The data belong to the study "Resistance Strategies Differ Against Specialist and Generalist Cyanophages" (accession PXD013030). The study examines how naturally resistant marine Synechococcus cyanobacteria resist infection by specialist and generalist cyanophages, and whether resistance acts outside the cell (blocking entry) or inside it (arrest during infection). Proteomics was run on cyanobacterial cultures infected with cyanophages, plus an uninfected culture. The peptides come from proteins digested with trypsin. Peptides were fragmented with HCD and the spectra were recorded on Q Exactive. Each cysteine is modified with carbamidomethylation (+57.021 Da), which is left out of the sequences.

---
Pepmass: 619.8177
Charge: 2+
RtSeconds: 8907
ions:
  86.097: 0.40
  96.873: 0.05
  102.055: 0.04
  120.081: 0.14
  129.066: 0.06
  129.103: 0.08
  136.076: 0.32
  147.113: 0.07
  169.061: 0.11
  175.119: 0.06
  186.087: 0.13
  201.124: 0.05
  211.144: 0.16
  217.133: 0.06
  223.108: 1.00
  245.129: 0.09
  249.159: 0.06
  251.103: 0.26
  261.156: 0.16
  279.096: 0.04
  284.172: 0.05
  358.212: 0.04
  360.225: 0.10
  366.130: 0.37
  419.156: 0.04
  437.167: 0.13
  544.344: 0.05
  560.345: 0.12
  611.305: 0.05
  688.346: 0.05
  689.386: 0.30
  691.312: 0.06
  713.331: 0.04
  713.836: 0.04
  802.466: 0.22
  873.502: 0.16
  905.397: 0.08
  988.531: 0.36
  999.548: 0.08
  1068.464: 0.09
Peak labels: 223.108 [a2], 86.097 [Imm-L/I], 366.130 [b3], 988.531 [y9], 136.076 [Imm-Y], 689.386 [y6], 251.103 [b2], 802.466 [y7], 873.502 [y8], 261.156 [y2], 437.167 [b4], 560.345 [y5], 360.225 [y3], 129.103 [y1-H2O], 147.113 [y1], 201.124 [SL internal], 611.305 [precursor-NH3++], 279.096 [YD internal], 102.055 [Imm-E], 419.156 [b4-H2O]
Putative IDs:
#1 SYDAIESLVNK | near certain, 99%
PTMs: none; Elemental formula: C54H87N13O20; Precursor mass error: +1.5 ppm; Intensity explained: 74%; Backbone bonds with an ion: 8 of 10; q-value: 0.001; Observed mass: 1237.621 Da